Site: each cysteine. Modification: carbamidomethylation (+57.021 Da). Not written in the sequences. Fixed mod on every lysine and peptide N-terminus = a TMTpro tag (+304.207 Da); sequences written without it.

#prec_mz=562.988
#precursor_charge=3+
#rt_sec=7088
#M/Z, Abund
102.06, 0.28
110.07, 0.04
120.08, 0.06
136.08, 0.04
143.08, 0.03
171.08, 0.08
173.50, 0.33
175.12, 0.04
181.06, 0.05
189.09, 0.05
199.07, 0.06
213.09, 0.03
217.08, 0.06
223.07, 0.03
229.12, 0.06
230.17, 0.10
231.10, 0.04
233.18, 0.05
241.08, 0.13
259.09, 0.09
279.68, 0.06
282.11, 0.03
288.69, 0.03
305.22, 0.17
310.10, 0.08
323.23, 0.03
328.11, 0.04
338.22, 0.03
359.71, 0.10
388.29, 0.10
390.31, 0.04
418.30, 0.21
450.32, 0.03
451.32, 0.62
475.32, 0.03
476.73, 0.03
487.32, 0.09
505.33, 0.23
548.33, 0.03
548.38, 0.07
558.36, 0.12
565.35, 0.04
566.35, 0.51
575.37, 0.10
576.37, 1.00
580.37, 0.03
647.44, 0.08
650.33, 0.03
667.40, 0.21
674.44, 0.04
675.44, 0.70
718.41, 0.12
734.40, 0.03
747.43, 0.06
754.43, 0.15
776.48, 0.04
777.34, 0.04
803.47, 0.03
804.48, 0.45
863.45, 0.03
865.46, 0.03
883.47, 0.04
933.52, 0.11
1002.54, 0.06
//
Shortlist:
- LSAVEESTDK (high)
Elemental formula: C60[13C]14H125N13[15N]4O26
Calculated monoisotopic mass: 1685.9333 Da
Matched intensity: 75%
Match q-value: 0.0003
Source protein: Mixed lineage kinase domain-like protein (Mlkl, Q9D2Y4)
Position in protein: 461-470
Taxon: Mus musculus
Observed mass: 1685.942 Da
Order not fixed by the main ion series: none
Fragment annotation:
451.32  y1
566.35  y2
667.40  y3
754.43  y4
883.47  y5
418.30  b1
505.33  b2
576.37  b3
675.44  b4
804.48  b5
933.52  b6
548.33  y2-H2O
865.46  y5-H2O
487.32  b2-H2O
558.36  b3-H2O
1002.54  b7-H2O
390.31  a1
548.38  a3
647.44  a4
776.48  a5
171.08  int ST-H2O
189.09  int ST
199.07  int ES-H2O
217.08  int ES
229.12  int VE
231.10  int EE-CO
241.08  int EE-H2O
259.09  int EE
102.06  E immonium
305.22  tag ion

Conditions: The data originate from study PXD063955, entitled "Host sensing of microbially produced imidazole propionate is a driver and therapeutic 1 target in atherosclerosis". The material is from Mus musculus. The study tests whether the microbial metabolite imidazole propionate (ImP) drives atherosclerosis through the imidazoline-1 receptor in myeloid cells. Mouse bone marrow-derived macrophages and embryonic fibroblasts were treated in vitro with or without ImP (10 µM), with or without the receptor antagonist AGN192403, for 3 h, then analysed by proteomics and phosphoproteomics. Protease: trypsin. Instrument and fragmentation method: Orbitrap Fusion, HCD.